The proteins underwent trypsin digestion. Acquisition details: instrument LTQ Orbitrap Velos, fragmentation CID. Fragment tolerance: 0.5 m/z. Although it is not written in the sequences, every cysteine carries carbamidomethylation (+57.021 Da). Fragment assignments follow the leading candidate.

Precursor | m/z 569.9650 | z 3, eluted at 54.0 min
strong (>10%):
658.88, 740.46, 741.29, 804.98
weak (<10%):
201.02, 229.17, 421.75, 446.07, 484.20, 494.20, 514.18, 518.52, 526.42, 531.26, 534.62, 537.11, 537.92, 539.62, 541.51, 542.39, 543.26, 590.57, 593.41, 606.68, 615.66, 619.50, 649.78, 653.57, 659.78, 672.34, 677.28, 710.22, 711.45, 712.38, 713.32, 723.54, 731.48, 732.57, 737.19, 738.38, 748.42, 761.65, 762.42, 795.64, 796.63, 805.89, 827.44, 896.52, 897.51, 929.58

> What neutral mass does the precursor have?
1706.873 Da, the result of (m/z minus 1.00728) times 3.

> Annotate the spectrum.
a(2) 201.02; b(2) 229.17; y(13)+++ 537.11; y(11)-H2O++ 649.78; y(11)++ 658.88; y(12)-H2O++ 731.48; y(12)++ 740.46; y(13)++ 804.98

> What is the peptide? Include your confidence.
- VEYSEEELK[Label:13C(6)15N(2)]THISK[Label:13C(6)15N(2)] (99%)

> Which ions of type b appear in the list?
b2.